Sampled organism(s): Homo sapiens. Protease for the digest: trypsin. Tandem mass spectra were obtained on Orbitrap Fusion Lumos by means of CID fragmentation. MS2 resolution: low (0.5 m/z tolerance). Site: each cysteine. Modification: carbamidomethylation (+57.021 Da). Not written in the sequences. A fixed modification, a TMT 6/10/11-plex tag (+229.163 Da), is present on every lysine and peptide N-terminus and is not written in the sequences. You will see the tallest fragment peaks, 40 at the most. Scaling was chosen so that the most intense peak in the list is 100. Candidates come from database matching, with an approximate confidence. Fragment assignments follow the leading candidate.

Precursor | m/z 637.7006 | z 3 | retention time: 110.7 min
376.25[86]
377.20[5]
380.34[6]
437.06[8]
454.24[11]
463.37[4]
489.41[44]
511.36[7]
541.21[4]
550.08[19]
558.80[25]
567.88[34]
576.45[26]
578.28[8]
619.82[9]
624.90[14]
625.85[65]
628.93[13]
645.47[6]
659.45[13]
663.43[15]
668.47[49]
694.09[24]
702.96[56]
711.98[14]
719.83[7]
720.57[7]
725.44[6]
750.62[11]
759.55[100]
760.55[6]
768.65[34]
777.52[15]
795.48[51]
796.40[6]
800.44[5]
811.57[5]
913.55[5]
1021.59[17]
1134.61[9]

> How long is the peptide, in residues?
Residue count: 13.

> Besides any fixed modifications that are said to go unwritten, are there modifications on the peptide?
No, nothing to report.

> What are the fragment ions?
376.25: y1 +K | 489.41: y2 +I | 576.45: y3 +S | 663.43: y4 +S | 777.52: y5 +N | 795.48: b5 | 1021.59: b7 +PE | 511.36: b7++ | 1134.61: b8 +L | 567.88: b8++ | 624.90: b9++ +N | 668.47: b10++ +S | 711.98: b11++ +S | 768.65: b12++ +I | 645.47: y4-H2O | 550.08: y8-H2O++ | 725.44: y11-H2O++ | 659.45: b10-H2O++ | 702.96: b11-H2O++ | 759.55: b12-H2O++ | 558.80: y8++ or b8-H2O++ | 377.20: y1 M+1 | 796.40: b5 M+1

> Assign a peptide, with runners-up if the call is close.
TLSTYPELNSSIK - 99%

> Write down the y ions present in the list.
y1, y2, y3, y4 and y5.